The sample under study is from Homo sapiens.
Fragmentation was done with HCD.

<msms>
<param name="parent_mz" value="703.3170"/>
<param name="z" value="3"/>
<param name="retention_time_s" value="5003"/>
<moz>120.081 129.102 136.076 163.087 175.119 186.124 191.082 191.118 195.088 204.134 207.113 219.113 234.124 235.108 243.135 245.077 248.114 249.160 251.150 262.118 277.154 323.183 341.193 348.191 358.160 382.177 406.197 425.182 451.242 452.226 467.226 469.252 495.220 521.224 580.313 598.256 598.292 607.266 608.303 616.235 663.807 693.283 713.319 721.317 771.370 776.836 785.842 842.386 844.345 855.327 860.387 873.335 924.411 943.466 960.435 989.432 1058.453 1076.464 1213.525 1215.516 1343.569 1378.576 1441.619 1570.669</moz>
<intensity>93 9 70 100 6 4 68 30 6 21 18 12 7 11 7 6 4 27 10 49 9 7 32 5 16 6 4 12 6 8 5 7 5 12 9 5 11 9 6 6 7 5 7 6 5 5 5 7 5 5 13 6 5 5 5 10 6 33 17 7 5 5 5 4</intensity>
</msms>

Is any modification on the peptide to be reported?
Yes. What should be reported: carbamylation on the N-terminus.

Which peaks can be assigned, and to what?
204.134,y2 +GK
341.193,y3 +H
469.252,y4 +Q
598.292,y5 +E
713.319,y6 +D
860.387,y7 +F
989.432,y8 +E
495.220,y8^2
1076.464,y9 +S
1213.525,y10 +H
607.266,y10^2
663.807,y11^2 +L
721.317,y12^2 +D
1570.669,y13 +E
785.842,y13^2
842.386,y14^2 +L
191.082,b1 +(+43.01)-F
262.118,b2 +A
425.182,b3 +Y
129.102,y1-H2O
186.124,y2-H2O
323.183,y3-H2O
451.242,y4-H2O
452.226,y4-NH3
1058.453,y9-H2O
598.256,y10-H2O^2
776.836,y13-H2O^2
163.087,a1
234.124,a2
195.088,HG internal
207.113,AY-CO internal
235.108,AY internal
243.135,LE internal
245.077,ED internal
249.160,YL-CO internal
251.150,LH internal
277.154,YL internal
348.191,AYL internal
358.160,LED internal
406.197,YLE internal
467.226,LHSE internal
521.224,YLED internal
120.081,immonium F
136.076,immonium Y

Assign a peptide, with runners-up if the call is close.
(+43.01)-FAYLEDLHSEFDEQHGK (99%)

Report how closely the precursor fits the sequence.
+0.4 ppm, based on a calculated m/z of 703.3167.